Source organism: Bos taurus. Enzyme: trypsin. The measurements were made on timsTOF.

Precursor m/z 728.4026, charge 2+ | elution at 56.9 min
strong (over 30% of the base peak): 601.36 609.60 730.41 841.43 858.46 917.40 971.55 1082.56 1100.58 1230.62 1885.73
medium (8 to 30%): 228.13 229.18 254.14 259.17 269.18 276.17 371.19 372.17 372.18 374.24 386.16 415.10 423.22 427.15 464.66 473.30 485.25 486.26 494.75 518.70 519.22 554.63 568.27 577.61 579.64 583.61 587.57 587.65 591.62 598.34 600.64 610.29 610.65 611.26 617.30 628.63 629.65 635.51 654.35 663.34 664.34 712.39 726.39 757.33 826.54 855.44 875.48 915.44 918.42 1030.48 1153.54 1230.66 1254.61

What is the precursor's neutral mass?
Result 1454.791 Da; calc: (m/z − 1.00728) × 2.

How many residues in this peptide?
12 amino acid residues.

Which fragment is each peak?
371.19 internal-ELQ
374.24 y3
386.16 internal-QEQ
473.30 y4
485.25 b4
598.34 b5
601.36 y5
663.34 y11-NH3 2+
712.39 y6-H2O
726.39 b6
730.41 y6
841.43 y7-NH3
855.44 b7
858.46 y7
971.55 y8
1082.56 b9
1100.58 y9

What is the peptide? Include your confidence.
LLEELQEQVVQK (prob. 0.99)

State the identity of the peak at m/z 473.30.
mz=473.30; ion=y4; description=the last 4 residues (VVQK), charge 1+

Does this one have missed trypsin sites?
Count: 0.

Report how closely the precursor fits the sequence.
A theoretical m/z of 728.4063 puts the error at -5.1 ppm.